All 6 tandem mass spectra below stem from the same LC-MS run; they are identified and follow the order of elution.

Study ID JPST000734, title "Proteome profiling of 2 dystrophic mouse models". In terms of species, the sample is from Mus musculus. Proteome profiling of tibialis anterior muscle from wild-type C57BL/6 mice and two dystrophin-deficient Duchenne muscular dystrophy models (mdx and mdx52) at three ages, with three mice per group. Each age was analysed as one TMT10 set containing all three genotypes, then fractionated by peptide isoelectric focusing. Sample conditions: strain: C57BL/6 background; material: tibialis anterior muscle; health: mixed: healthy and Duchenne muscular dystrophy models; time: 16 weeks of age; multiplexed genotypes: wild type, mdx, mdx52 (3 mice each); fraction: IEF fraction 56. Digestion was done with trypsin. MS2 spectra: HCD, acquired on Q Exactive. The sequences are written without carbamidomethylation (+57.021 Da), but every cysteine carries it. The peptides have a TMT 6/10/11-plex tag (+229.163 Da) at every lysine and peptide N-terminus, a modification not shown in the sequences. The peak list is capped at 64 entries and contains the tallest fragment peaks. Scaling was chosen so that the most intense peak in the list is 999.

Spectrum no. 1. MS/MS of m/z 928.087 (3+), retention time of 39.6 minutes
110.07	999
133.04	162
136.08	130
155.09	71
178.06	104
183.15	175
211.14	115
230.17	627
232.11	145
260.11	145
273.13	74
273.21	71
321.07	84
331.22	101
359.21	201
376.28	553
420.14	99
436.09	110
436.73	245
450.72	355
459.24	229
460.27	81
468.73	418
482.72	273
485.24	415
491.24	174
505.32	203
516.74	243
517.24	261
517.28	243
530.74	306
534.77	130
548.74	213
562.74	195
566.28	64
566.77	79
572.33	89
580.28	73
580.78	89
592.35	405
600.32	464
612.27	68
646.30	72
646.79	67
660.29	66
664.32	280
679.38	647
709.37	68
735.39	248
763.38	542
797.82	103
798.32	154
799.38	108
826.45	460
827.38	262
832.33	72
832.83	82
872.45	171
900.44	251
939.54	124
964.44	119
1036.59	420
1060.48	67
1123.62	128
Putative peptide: ETGM(ox)YHCVCCDSPLFSSEK via the M+1 peak (very high)
Monoisotopic mass: 2780.2320 Da; Taxon: Mus musculus
Peak labels:
110.07: immonium H
679.38: y4
230.17: tag ion
376.28: y1
763.38: b5-CH4SO
600.32: b4-CH4SO
826.45: y5
1036.59: y7
592.35: y3
664.32: b4
482.72: b6++
827.38: b5
900.44: b6-CH4SO
517.28: b3
505.32: y2
359.21: b1
562.74: b7++
183.15: internal PL-CO
133.04: immonium C(cam)
232.11: internal CV-CO
260.11: internal CV
136.08: immonium Y
1123.62: y8
939.54: y6
964.44: b6
211.14: internal PL
436.09: internal CCD
799.38: a5
331.22: a1
420.14: internal CVC
321.07: internal CC
460.27: b2
612.27: b8++
1060.48: b7-CH4SO

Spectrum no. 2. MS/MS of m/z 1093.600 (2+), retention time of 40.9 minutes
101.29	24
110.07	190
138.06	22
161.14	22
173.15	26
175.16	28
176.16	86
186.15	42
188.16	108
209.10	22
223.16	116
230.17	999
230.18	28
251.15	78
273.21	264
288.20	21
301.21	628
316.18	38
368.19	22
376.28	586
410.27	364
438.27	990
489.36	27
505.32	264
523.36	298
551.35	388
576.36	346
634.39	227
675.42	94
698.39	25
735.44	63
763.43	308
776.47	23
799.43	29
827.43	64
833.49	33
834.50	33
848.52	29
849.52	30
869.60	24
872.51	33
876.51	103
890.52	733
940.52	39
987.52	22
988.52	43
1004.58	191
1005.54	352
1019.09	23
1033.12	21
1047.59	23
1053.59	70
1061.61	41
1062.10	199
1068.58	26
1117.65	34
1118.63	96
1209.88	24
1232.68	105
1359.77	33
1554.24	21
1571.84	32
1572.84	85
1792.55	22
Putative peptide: AHIM(ox)EIQLN(deam)GGTVAEK (very high)
Monoisotopic mass: 2185.1818 Da; Taxon: Mus musculus
Peak labels:
230.17: tag ion
438.27: b2
890.52: y7
301.21: b1
376.28: y1
551.35: b3
410.27: a2
1005.54: y8
576.36: y3
763.43: b5-CH4SO
523.36: a3
505.32: y2
273.21: a1
634.39: b4-CH4SO
1004.58: b7-CH4SO
110.07: immonium H
223.16: internal HI-CO
1232.68: b9-CH4SO
876.51: b6-CH4SO
1118.63: y9
675.42: y4
251.15: internal HI
827.43: b5
988.52: y8-NH3
1061.61: p-CH4SO++
940.52: b6
1117.65: b8-CH4SO
872.51: y7-H2O
1359.77: y11
833.49: y6
1571.84: y13-CH4SO
799.43: a5
1068.58: b7
698.39: b4
776.47: y5
987.52: y8-H2O

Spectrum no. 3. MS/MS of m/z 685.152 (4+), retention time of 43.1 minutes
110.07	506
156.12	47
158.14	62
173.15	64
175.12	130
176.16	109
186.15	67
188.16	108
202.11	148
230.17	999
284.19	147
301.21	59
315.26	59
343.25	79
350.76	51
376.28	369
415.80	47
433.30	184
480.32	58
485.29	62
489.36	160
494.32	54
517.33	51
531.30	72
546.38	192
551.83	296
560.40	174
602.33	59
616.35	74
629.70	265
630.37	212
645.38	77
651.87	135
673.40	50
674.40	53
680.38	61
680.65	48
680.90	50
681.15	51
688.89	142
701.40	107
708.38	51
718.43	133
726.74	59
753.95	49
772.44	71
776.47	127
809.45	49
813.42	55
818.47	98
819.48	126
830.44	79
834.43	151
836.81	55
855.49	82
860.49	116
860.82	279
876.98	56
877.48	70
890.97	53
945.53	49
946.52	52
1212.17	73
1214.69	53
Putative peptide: LKGTEDELD(-h2o)KYSEALK (high)
Monoisotopic mass: 2736.5721 Da
Peak labels:
230.17: tag ion
376.28: y1
551.83: b6++
560.40: y3
489.36: y2
688.89: y8-NH3++
776.47: y5
818.47: y10++
343.25: b1
645.38: internal KGTE
616.35: b7++
315.26: a1
726.74: b13+++
494.32: b5++
350.76: b2++
681.15: p-H2O++++ 2nd isotope
680.90: p-H2O++++ isotope
753.95: y9++
680.65: p-H2O++++

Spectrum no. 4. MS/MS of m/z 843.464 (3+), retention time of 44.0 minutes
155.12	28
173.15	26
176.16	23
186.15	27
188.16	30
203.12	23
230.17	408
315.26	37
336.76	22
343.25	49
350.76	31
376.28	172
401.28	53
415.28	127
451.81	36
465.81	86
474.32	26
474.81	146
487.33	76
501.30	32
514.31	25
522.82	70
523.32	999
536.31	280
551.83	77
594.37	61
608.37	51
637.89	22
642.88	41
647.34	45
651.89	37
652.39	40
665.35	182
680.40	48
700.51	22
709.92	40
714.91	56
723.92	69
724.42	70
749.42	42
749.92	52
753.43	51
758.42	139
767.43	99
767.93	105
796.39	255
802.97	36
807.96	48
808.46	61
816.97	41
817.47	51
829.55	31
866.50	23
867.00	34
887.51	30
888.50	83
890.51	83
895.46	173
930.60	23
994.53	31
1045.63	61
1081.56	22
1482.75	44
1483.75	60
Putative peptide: LKETN(deam)GLSGSSVVMECK via the M+1 peak (high)
Monoisotopic mass: 2526.3642 Da; Taxon: Mus musculus
Peak labels:
523.32: b5++
230.17: tag ion
536.31: y2
796.39: y4
665.35: y3
895.46: y5
376.28: y1
758.42: b11-H2O++
415.28: b3++
767.93: b11++ isotope
767.43: b11++
465.81: b4++
551.83: b6++
724.42: b10++ isotope
723.92: b10++
808.46: b12-H2O++ isotope
1045.63: b5
1483.75: y12 isotope
714.91: b10-H2O++
817.47: b12++ isotope
608.37: b7++
343.25: b1
807.96: b12-H2O++
680.40: b9++
647.34: y3-H2O
1482.75: y12
816.97: b12++
642.88: b8-H2O++
652.39: b8++ isotope
651.89: b8++
315.26: a1
867.00: b13++ isotope
829.55: b3
994.53: y6
350.76: b2++
514.31: b5-H2O++
930.60: b4
866.50: b13++
1081.56: y7
700.51: b2

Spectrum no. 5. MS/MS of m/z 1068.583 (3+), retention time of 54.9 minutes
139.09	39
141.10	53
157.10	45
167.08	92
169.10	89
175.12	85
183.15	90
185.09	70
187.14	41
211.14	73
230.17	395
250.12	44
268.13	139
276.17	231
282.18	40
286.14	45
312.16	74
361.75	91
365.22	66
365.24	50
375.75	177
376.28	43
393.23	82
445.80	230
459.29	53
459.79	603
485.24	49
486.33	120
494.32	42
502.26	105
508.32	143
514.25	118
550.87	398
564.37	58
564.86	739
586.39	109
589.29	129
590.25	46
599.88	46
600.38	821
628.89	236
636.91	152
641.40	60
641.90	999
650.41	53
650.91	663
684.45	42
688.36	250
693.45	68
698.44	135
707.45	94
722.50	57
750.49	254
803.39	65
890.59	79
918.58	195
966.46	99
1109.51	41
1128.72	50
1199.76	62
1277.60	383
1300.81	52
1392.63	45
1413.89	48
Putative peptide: YKPAPLATLPSTLDPAE(me)YDVSPETR (high)
Monoisotopic mass: 3202.7167 Da; Taxon: Mus musculus
Peak labels:
641.90: b8-H2O++
600.38: b7++
564.86: b6++
650.91: b8++
459.79: b4++
230.17: tag ion
1277.60: y11
750.49: b2
688.36: y6
276.17: y2
918.58: b4
375.75: b2++
508.32: b5++
268.13: internal PST-H2O
698.44: b9-H2O++
589.29: y5
514.25: internal PSTLD
502.26: y4
966.46: y8
707.45: b9++
167.08: internal PS-H2O
183.15: internal PL-CO
169.10: internal PA
175.12: y1
393.23: b1
890.59: a4
312.16: internal PAE(me)
211.14: internal PL
185.09: internal PS
803.39: y7
1199.76: b7
722.50: a2
141.10: internal PA-CO
1300.81: b8
365.24: a1
1128.72: b6
485.24: y4-NH3
1413.89: b9
590.25: internal PAE(me)YD
1392.63: y12
157.10: internal PS-CO
286.14: internal PST
1109.51: y9
282.18: internal APL

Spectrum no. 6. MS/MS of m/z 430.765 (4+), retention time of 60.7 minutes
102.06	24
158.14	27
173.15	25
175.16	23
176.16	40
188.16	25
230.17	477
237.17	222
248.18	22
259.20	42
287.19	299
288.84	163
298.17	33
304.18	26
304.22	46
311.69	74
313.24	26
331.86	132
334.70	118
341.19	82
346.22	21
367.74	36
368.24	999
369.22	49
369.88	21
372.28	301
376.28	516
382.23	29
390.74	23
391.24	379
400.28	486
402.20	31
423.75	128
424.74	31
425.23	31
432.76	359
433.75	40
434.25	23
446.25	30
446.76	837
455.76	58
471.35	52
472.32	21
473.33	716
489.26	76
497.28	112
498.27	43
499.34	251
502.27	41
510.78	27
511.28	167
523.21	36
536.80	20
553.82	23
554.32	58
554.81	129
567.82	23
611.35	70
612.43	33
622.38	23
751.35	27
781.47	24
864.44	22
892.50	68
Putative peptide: GIVLLEELLPK with a calcium ion in place of two protons (+37.947 Da) (unlocalised) (high)
Taxon: Mus musculus
Peak labels:
473.33: y2
376.28: y1
400.28: b2
230.17: tag ion
372.28: a2
287.19: b1
499.34: b3
237.17: y2++
554.81: y7++
489.26: y6-H2O++
611.35: y8++
892.50: b6
471.35: a3
498.27: y6++
259.20: a1
523.21: internal LLE(ca)E
612.43: b4
102.06: immonium E